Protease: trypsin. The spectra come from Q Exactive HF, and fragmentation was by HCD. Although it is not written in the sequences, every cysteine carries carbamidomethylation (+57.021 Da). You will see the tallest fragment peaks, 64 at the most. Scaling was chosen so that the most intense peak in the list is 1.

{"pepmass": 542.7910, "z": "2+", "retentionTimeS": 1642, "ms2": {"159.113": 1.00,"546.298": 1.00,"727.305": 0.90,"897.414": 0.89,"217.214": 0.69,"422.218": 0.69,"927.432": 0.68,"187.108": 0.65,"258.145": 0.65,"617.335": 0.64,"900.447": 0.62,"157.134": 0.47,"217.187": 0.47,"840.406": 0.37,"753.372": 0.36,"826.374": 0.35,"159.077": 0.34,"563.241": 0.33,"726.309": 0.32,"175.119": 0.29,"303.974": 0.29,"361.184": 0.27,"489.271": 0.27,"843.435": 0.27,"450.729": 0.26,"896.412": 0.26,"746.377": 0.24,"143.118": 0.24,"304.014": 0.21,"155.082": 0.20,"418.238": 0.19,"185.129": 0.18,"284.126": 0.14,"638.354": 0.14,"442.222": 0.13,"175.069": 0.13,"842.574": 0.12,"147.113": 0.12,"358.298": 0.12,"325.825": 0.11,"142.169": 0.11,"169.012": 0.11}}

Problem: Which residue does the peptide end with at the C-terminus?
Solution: R (arginine).

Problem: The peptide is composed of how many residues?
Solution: Length: 12 residues.

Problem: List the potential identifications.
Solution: ALGPEAGAAATR
Probability correct: 99%

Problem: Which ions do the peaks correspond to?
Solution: a2+ 157.134 | y1+ 175.119 | b2+ 185.129 | int GPE 284.126 | y4+ 418.238 | y9++ 422.218 | y10-NH3++ 442.222 | y10++ 450.729 | y5+ 489.271 | y6+ 546.298 | y7+ 617.335 | y8+ 746.377 | y9+ 843.435 | y10+ 900.447
Likely co-fragmented peptide: SVAVYSDADR (2+, m/z 541.76): b2+ 187.108 | b3+ 258.145 | y3+ 361.184 | y5+ 563.241 | y8+ 896.412